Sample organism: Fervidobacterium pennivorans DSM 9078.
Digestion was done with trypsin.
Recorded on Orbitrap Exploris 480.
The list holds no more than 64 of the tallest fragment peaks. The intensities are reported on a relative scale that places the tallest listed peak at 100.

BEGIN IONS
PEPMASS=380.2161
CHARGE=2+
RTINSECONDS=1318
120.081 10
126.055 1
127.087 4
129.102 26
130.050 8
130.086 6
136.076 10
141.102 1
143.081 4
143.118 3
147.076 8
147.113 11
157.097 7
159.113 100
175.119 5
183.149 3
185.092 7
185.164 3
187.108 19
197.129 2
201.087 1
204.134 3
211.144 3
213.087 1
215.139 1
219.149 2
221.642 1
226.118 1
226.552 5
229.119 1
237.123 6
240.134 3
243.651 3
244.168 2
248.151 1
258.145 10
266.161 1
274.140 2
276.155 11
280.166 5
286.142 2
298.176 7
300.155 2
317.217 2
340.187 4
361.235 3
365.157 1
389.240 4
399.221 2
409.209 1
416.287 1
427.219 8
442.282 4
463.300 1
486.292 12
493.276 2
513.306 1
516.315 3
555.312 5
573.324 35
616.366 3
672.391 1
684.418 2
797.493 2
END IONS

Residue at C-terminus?
That is lysine (K).

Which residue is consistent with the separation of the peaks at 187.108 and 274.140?
Gap 87.032: serine (S), residue mass 87.032.

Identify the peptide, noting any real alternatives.
SVSPLEK
Confidence: very high

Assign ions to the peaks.
mz,ion
129.102,y1-18
130.086,y1-17
147.113,y1
157.097,internal SP-28
159.113,a2
183.149,internal PL-28
185.092,internal SP
187.108,b2
211.144,internal PL
243.651,y4^2+
258.145,y2-18
274.140,b3
276.155,y2
280.166,internal SPL-18
298.176,internal SPL
340.187,internal PLE
389.240,y3
427.219,internal SPLE
486.292,y4
555.312,y5-18
573.324,y5
672.391,y6

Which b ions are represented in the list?
b2 and b3.

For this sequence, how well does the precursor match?
Error in ppm: +0.3 (calculated m/z 380.2160).